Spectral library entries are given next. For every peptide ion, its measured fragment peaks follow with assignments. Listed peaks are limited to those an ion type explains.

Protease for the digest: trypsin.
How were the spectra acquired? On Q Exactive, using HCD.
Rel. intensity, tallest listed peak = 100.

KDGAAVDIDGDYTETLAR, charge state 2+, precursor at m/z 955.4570
136.075 = 17.70 Y immonium;
158.091 = 11.02 y1-NH3;
173.055 = 12.73 internal DG;
175.117 = 52.05 y1;
200.101 = 13.22 internal GAA;
226.117 = 33.39 b2-H2O;
227.102 = 12.41 b2-NH3;
244.091 = 36.64 internal DGA;
244.127 = 38.79 b2;
246.155 = 12.06 y2;
283.140 = 9.15 b3-H2O;
286.137 = 11.43 internal AVD;
315.129 = 34.33 internal DGAA;
354.173 = 8.94 b4-H2O;
355.160 = 24.67 b4-NH3;
443.225 = 18.34 b5;
460.284 = 29.67 y4;
542.289 = 27.45 b6;
657.321 = 22.05 b7;
690.370 = 15.11 y6;
853.431 = 74.54 y7;
885.423 = 10.62 b9;
946.959 = 11.81 parent-NH3++;
1025.479 = 100.00 y9;
1057.481 = 9.68 b11;
1140.503 = 51.17 y10;
1253.588 = 58.65 y11;
1368.618 = 58.69 y12;
1467.712 = 23.50 y13;
1538.749 = 16.55 y14;
1666.796 = 22.52 y16;
1781.811 = 15.12 y17
Probability: 0.99

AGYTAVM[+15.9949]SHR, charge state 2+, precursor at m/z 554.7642
101.071 = 5.10 a2;
110.071 = 34.30 H immonium;
129.066 = 6.60 b2;
136.076 = 100.00 Y immonium;
145.097 = 5.11 internal TA-CO;
155.082 = 4.75 internal TA-H2O;
158.092 = 2.78 y1-NH3;
173.092 = 5.90 internal TA;
175.119 = 16.74 y1;
193.097 = 6.50 internal GY-CO;
221.092 = 3.03 internal GY;
237.122 = 4.16 internal YT-CO;
247.108 = 6.63 internal YT-H2O;
265.117 = 4.87 internal YT;
291.163 = 1.79 y5-CH4SO++;
292.130 = 4.57 b3;
304.129 = 5.00 internal GYT-H2O;
312.176 = 3.41 y2;
322.139 = 2.50 internal GYT;
323.162 = 2.05 y5++;
358.682 = 1.86 y6++;
375.167 = 4.29 b4-H2O;
393.180 = 2.82 b4;
399.209 = 6.47 y3;
482.246 = 12.19 y4-CH4SO;
546.244 = 6.93 y4;
581.315 = 15.10 y5-CH4SO;
645.316 = 7.57 y5;
652.354 = 15.28 y6-CH4SO;
716.352 = 7.81 y6;
753.404 = 9.34 y7-CH4SO;
817.403 = 4.35 y7
Probability: 0.99

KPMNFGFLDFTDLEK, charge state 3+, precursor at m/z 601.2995
129.102 = 100.00 y1-H2O;
130.086 = 42.27 y1-NH3;
147.113 = 70.30 y1;
258.145 = 53.05 y2-H2O;
276.157 = 35.13 y2;
389.239 = 34.14 y3;
504.273 = 48.18 y4;
605.314 = 55.35 y5;
675.330 = 67.33 b6;
752.384 = 45.68 y6;
805.378 = 22.76 b7-NH3;
822.392 = 92.55 b7;
867.408 = 75.38 y7
Probability: 0.99